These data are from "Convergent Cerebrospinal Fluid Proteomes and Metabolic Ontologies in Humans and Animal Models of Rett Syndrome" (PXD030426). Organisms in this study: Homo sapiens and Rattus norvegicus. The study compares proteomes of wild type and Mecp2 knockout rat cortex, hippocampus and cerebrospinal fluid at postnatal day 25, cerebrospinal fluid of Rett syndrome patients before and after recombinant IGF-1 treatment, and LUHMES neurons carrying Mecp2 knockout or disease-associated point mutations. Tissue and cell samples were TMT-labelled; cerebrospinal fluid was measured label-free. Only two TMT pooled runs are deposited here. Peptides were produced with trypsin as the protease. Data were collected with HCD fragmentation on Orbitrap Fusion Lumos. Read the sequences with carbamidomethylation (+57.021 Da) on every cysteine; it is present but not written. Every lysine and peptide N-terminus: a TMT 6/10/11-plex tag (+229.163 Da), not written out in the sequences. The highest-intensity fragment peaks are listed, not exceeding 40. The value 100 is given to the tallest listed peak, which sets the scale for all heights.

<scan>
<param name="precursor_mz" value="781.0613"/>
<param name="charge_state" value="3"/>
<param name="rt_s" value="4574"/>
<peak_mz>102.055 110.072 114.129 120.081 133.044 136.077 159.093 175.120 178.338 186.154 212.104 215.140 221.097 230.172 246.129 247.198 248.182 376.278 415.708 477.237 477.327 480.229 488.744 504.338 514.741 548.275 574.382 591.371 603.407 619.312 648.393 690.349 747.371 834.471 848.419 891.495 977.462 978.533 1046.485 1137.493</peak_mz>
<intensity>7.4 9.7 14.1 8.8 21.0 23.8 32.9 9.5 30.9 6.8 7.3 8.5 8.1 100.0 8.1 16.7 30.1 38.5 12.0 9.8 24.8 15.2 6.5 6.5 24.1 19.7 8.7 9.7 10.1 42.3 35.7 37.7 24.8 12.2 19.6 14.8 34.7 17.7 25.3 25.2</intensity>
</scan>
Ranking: {"SCAAAGTECLISGWGNTK": "99%"}
Modifications: only the fixed ones
Molecular formula: C93[13C]8H163N25[15N]2O32S2
Bond coverage: 15 of 17
Protein: Trypsin (P00761)
Organism: Sus scrofa
Precursor neutral mass: 2340.162 Da
Fragment matches: [(376.278, "y_1"), (477.327, "y_2"), (591.371, "y_3"), (648.393, "y_4"), (834.471, "y_5"), (891.495, "y_6"), (978.533, "y_7"), (477.237, "b_2"), (548.275, "b_3"), (619.312, "b_4"), (690.349, "b_5"), (747.371, "b_6"), (848.419, "b_7"), (977.462, "b_8"), (1137.493, "b_9"), (102.055, "imm(E)"), (133.044, "imm(C(cam))"), (159.093, "imm(W)"), (230.172, "intact tag")]